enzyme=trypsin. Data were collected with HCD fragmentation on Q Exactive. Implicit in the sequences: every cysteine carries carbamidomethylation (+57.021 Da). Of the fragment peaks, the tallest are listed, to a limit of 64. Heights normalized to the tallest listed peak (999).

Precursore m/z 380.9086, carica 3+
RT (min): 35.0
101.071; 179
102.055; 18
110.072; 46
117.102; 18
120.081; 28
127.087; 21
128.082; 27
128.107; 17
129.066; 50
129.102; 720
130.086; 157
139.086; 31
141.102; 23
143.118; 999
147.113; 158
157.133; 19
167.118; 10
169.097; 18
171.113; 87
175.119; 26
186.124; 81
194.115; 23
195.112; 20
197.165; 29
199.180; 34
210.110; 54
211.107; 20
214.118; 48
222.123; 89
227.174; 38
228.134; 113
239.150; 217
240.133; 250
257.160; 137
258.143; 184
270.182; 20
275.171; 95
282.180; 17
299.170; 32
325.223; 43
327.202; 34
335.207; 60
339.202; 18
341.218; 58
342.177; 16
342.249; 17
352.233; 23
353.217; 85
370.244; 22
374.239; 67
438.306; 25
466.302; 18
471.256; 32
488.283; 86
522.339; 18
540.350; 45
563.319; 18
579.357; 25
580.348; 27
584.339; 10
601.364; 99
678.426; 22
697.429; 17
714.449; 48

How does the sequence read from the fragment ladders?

Neutral mass 1139.704 Da (precursor m/z 380.9086, 3+).

Beginning at water plus a proton (19.018), read the y ions from the C-terminus:
y1 147.113: +128.095 = K
y2 275.171: +128.058 = Q
y3 374.239: +99.068 = V
y4 488.283: +114.044 = N
y5 601.364: +113.081 = L/I
y6 714.449: +113.085 = L/I
Remainder from the last y ion to MH+: 426.26 = an unassigned stretch

Start at 1.007 (a proton) and follow the b series from the N-terminus:
b2 171.113: +170.106 = possibly A + V, or G + L/I
b3 299.170: +128.057 = Q
b5 540.350: +241.180 = possibly K + L/I

Given the precursor mass, the b ion at 299.170 and the y ion at 714.449 break bonds that are 128.10 apart: K

From these steps alone: [170.106 Da]QKLLNVQK. I and L are not distinguished.

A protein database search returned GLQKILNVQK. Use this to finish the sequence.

The gap of 170.106 is GL, calculated 170.106.
The peptide's calculated mass is 1139.703 Da.

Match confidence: high
Marked peaks:
  143.118 a2
  129.102 y1-H2O
  258.143 y2-NH3
  101.071 Q immonium
  147.113 y1
  130.086 y1-NH3
  257.160 y2-H2O
  228.134 int(LN)
  601.364 y5
  275.171 y2
  171.113 b2
  488.283 y4
  186.124 int(NV-CO)
  374.239 y3
  341.218 int(ILN)
  214.118 int(NV)
  714.449 y6
  540.350 b5
  227.174 int(IL)
  327.202 int(LNV)
  199.180 int(IL-CO)
  471.256 y4-NH3
  299.170 b3
  370.244 int(LQK)
  522.339 b5-H2O
  697.429 y6-NH3
  342.177 int(NVQ)
  584.339 y5-NH3